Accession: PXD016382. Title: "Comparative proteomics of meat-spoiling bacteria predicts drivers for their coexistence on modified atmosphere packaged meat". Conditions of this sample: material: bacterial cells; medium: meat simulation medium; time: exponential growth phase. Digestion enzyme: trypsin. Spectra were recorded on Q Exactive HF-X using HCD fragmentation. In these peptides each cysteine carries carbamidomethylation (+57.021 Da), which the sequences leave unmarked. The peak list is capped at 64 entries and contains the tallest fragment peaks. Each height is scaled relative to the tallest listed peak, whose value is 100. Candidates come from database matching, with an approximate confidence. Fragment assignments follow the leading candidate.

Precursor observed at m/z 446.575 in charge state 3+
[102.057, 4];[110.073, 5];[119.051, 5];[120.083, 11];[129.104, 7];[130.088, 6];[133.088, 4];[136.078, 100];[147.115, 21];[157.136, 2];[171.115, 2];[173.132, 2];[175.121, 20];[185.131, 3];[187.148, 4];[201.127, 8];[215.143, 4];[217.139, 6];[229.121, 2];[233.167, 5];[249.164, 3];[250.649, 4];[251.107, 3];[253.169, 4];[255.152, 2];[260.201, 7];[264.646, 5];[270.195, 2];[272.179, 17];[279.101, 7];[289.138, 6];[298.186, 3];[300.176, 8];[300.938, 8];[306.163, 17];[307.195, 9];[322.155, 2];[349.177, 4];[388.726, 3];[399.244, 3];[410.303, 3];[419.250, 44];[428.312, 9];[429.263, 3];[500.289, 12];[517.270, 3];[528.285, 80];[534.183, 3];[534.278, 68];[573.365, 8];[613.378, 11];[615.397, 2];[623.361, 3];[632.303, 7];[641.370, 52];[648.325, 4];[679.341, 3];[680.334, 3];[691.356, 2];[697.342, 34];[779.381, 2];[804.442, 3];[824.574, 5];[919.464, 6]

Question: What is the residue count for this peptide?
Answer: Residue count: 10.

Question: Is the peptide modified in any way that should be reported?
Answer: No reportable modification.

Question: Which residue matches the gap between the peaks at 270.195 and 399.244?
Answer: A difference of 129.049 is observed; it matches glutamate (E), residue mass 129.043.

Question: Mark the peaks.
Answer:
175.121	y1 +R
306.163	y2 +M
419.250	y3 +L
534.278	y4 +D
697.342	y5 +Y
349.177	y5++
270.195	b2 +LR
399.244	b3 +E
528.285	b4 +E
264.646	b4++
641.370	b5 +I
804.442	b6 +Y
919.464	b7 +D
289.138	y2-NH3
253.169	b2-NH3
623.361	b5-H2O
500.289	a4
613.378	a5
201.127	internal-DL-CO
229.121	internal-DL
251.107	internal-YD-CO
279.101	internal-YD
102.057	imm E
136.078	imm Y

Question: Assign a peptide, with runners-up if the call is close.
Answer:
1. LREEIYDLMR (99%)

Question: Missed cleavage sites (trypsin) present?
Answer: 1, C-terminal to R2.